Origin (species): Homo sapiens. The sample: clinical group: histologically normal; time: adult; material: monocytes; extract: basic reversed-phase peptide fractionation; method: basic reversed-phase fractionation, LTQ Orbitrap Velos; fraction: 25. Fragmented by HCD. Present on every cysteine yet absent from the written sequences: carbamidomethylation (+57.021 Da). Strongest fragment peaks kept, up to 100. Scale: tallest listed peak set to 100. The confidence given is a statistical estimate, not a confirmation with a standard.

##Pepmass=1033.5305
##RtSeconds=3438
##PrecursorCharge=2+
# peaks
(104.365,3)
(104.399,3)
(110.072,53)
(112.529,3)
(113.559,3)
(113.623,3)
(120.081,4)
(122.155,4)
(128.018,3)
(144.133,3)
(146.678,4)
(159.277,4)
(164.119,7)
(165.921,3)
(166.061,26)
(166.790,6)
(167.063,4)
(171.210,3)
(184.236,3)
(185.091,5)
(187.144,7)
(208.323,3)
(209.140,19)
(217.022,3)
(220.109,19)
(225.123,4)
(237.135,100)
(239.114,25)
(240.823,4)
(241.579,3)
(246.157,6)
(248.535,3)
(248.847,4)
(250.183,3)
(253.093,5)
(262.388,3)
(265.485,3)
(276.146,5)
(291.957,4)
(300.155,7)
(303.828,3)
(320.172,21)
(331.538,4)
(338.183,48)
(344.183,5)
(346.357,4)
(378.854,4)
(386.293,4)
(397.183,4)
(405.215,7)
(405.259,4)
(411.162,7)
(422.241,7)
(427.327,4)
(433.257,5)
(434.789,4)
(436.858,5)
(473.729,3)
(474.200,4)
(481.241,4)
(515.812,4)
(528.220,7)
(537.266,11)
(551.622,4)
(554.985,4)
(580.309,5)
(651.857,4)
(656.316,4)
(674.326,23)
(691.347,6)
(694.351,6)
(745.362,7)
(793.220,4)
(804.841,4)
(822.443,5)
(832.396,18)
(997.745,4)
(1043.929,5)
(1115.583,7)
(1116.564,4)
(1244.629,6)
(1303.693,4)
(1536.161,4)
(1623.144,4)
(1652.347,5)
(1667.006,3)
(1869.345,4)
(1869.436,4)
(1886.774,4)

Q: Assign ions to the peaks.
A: 422.241 y3, 537.266 y4, 674.326 y5, 745.362 y6, 832.396 y7, 1115.583 y10, 1244.629 y11, 237.135 b2, 338.183 b3, 580.309 b5, 822.443 b7, 405.215 y3-NH3, 656.316 y5-H2O, 320.172 b3-H2O, 433.257 b4-H2O, 691.347 b6-H2O, 1303.693 b12-H2O, 209.140 a2, 239.114 internal-HT, 253.093 internal-HD, 300.155 internal-IEG, 344.183 internal-TIE, 411.162 internal-SAHD, 481.241 internal-HTIE, 528.220 internal-HDQF, 110.072 imm(H), 120.081 imm(F)

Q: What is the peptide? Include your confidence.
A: VHTIEEIEGLISAHDQFK (prob. 99%)

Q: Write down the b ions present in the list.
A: b2, b3, b5 and b7.

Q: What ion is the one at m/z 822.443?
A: The ion b7 gives the peak at m/z 822.443; it corresponds to the first 7 residues (VHTIEEI), charge 1+.

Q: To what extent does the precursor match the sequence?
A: m/z calculated: 1033.5313. Resulting error: -0.8 ppm.